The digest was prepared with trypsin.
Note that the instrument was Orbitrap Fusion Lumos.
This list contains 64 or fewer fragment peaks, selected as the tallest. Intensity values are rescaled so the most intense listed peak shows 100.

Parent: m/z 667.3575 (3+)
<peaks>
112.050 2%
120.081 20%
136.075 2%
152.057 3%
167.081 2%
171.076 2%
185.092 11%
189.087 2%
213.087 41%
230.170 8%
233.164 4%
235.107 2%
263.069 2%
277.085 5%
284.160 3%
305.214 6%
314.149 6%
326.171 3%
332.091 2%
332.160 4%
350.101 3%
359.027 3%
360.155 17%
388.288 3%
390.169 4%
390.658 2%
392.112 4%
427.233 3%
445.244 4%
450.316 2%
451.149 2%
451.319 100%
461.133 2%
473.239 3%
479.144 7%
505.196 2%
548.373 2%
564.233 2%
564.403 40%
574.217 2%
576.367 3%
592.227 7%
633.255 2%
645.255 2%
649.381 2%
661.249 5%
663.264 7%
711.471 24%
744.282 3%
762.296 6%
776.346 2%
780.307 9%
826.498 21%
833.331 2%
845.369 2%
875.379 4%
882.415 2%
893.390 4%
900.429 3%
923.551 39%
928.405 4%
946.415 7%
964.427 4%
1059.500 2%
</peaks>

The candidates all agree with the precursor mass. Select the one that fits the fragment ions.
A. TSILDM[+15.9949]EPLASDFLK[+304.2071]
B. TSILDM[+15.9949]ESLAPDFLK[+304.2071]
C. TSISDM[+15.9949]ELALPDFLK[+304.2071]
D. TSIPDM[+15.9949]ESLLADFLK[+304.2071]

TSISDM[+15.9949]ELALPDFLK[+304.2071], choice C. Matched b and y ions stand at 5 for A, 7 for B, 9 for C and 5 for D.

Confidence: secure, 99%
Assigned peaks:
* 451.319 = y1
* 213.087 = internal-PD
* 564.403 = y2
* 923.551 = y5
* 711.471 = y3
* 826.498 = y4
* 120.081 = Imm-F
* 360.155 = internal-PDF
* 185.092 = internal-PD-CO
* 780.307 = b7
* 479.144 = internal-SDM[+15.9949]E
* 946.415 = b9-H2O
* 762.296 = b7-H2O
* 305.214 = whole tag
* 277.085 = internal-M[+15.9949]E
* 390.169 = internal-M[+15.9949]EL
* 392.112 = internal-DM[+15.9949]E
* 964.427 = b9
* 893.390 = b8
* 875.379 = b8-H2O
* 326.171 = internal-LPD
* 473.239 = internal-LPDF
* 350.101 = internal-SDM[+15.9949]
* 900.429 = b9-CH4SO
* 284.160 = b3-H2O
* 505.196 = internal-DM[+15.9949]EL
* 263.069 = internal-DM[+15.9949]
* 633.255 = b6-H2O
* 1059.500 = b10-H2O
* 189.087 = b2
* 332.091 = internal-SDM[+15.9949]-H2O
* 171.076 = b2-H2O